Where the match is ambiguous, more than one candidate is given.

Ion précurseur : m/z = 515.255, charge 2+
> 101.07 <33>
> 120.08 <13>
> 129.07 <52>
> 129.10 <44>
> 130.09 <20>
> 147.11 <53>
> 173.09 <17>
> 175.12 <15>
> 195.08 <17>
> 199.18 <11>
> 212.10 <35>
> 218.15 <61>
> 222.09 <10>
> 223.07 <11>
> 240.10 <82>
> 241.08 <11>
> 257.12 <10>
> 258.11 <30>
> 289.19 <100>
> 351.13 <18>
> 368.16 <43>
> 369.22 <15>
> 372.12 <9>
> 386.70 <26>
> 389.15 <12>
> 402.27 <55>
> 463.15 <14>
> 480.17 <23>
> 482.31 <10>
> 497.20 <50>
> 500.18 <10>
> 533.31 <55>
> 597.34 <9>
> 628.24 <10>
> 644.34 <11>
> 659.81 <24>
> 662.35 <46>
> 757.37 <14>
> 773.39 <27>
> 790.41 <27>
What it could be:
#1 (pyro)-QQQEMLAAK: 0.99
PTMs: cyclisation to pyroglutamate on the N-terminus
Monoisotopic mass: 1028.4961 Da
Bonds covered: 7 of 8
Source protein: Histone deacetylase 5 (HDAC5, Q9UQL6)
Neutral mass: 1028.495 Da
Residues whose order the peaks leave open: Q1-Q2
Labelled peaks:
> 101.07 <33> = imm(Q)
> 120.08 <13> = ?
> 129.07 <52> = ?
> 129.10 <44> = y1-H2O
> 130.09 <20> = y1-NH3
> 147.11 <53> = y1
> 173.09 <17> = ?
> 175.12 <15> = ?
> 195.08 <17> = ?
> 199.18 <11> = ?
> 212.10 <35> = a2
> 218.15 <61> = y2
> 222.09 <10> = b2-H2O
> 223.07 <11> = b2-NH3
> 240.10 <82> = b2
> 241.08 <11> = ?
> 257.12 <10> = internal-QQ
> 258.11 <30> = internal-QE
> 289.19 <100> = y3
> 351.13 <18> = b3-NH3
> 368.16 <43> = b3
> 369.22 <15> = ?
> 372.12 <9> = ?
> 386.70 <26> = y7-H2O^2
> 389.15 <12> = internal-QEM
> 402.27 <55> = y4
> 463.15 <14> = ?
> 480.17 <23> = b4-NH3
> 482.31 <10> = ?
> 497.20 <50> = b4
> 500.18 <10> = ?
> 533.31 <55> = y5
> 597.34 <9> = ?
> 628.24 <10> = b5
> 644.34 <11> = y6-H2O
> 659.81 <24> = ?
> 662.35 <46> = y6
> 757.37 <14> = ?
> 773.39 <27> = y7-NH3
> 790.41 <27> = y7

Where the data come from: The origin of the sample is Homo sapiens. Sample conditions: strain: HEK293T; medium: DMEM with 10% fetal calf serum and 2 mM glutamine; method: Q Exactive, HCD, label-free. The digestion used trypsin. These are HCD spectra.